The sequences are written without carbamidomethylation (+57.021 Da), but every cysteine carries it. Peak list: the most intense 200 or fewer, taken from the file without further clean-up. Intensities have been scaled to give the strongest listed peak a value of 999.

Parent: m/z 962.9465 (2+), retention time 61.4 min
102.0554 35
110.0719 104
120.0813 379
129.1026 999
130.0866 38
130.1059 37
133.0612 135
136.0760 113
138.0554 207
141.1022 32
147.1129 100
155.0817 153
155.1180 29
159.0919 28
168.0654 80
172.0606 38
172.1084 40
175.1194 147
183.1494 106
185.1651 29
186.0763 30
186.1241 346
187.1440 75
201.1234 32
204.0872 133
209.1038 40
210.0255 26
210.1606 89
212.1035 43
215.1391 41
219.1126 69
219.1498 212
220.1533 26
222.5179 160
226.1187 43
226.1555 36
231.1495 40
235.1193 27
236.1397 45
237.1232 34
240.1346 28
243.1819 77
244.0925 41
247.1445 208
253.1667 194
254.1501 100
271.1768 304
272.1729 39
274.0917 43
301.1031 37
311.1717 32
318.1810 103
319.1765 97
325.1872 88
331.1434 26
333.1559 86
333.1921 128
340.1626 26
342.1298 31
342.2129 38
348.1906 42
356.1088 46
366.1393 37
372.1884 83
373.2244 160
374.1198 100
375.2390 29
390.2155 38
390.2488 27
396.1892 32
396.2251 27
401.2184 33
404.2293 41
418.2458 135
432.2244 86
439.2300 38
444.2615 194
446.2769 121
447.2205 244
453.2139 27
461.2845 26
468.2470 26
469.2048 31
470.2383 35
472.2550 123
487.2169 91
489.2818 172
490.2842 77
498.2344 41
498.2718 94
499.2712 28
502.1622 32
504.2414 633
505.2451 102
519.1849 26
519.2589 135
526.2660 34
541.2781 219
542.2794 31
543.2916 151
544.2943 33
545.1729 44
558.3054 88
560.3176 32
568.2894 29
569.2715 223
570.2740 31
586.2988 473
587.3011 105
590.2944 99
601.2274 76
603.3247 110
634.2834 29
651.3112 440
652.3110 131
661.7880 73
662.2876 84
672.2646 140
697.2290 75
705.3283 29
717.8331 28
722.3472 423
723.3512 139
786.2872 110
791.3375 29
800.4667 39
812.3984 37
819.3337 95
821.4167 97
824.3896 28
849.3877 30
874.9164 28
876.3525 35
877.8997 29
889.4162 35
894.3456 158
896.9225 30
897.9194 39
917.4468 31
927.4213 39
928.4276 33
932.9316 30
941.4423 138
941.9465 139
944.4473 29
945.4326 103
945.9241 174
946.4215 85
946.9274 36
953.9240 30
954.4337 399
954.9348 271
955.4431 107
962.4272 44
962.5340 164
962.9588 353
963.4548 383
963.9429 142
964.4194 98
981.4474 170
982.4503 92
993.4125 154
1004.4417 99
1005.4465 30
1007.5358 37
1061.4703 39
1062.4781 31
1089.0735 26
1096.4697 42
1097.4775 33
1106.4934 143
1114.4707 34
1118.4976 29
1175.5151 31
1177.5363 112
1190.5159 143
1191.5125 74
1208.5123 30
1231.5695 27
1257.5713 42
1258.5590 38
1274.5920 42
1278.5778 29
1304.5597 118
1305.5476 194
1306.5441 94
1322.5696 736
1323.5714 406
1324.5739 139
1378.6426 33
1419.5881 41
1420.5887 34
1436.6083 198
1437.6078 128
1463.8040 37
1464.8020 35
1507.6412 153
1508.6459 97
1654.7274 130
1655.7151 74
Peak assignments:
ion	m/z
y1 +N	133.0612
y4 +KGE	447.2205
y5 +G	504.2414
y6 +F	651.3112
y7 +A	722.3472
y8 +V	821.4167
y9 +C	981.4474
y10 +D	1096.4697
y12 +PE	1322.5696
y12++	661.7880
y13 +N	1436.6083
y14 +A	1507.6412
y15 +F	1654.7274
b1 +[Carbamyl]-K	172.1084
b2 +V	271.1768
b3 +F	418.2458
b4 +A	489.2818
b5 +N	603.3247
b8 +PED	944.4473
b11 +CVA	1274.5920
b16++	896.9225
y2-H2O	244.0925
y5-NH3	487.2169
y6-NH3	634.2834
y7-NH3	705.3283
y12-H2O	1304.5597
y12-NH3	1305.5476
y13-NH3	1419.5881
b2-H2O	253.1667
b2-NH3	254.1501
b3-NH3	401.2184
b4-NH3	472.2550
b5-NH3	586.2988
b7-NH3	812.3984
b8-NH3	927.4213
a2	243.1819
a3	390.2488
a4	461.2845
p-NH3++	954.4337
internal-GK	186.1241
internal-NP	212.1035
internal-FA	219.1126
internal-VF-CO	219.1498
internal-VF	247.1445
internal-VFA	318.1810
internal-CVA	331.1434
internal-FAN	333.1559
internal-FGK	333.1921
internal-PED	342.1298
internal-GKGE	372.1884
internal-FGKG	390.2155
internal-AFGK	404.2293
internal-VFAN	432.2244
internal-PEDC	502.1622
internal-PEDCV	601.2274
internal-PEDCVA	672.2646
E immonium	102.0554
F immonium	120.0813
internal-VF-CO iso1	220.1533
b4 iso1	490.2842
y5 iso1	505.2451
b5-NH3 iso1	587.3011
y6 iso1	652.3110
y12++ iso1	662.2876
y7 iso1	723.3512
b8-NH3 iso1	928.4276
p-NH3++ iso1	954.9348
p-NH3++ iso2	955.4431
y9 iso1	982.4503
y10 iso1	1097.4775
y12-NH3 iso1	1306.5441
y12 iso1	1323.5714
y12 iso2	1324.5739
y13-NH3 iso1	1420.5887
y13 iso1	1437.6078
y14 iso1	1508.6459
Putative IDs: {"[Carbamyl]-KVFANPEDCVAFGKGEN": "confident, 99%"}
Molecular formula: C83H125N23O28S
Mass error: -0.0 ppm
Intensity explained: 52%
From protein: Microsomal glutathione S-transferase 1 (MGST1, P10620)
Species: Homo sapiens
Measured neutral mass: 1923.878 Da

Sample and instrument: Organism: Homo sapiens. Sample conditions: material: bladder tissue; method: LC-MS/MS, Q Exactive HF. Fragmentation: HCD.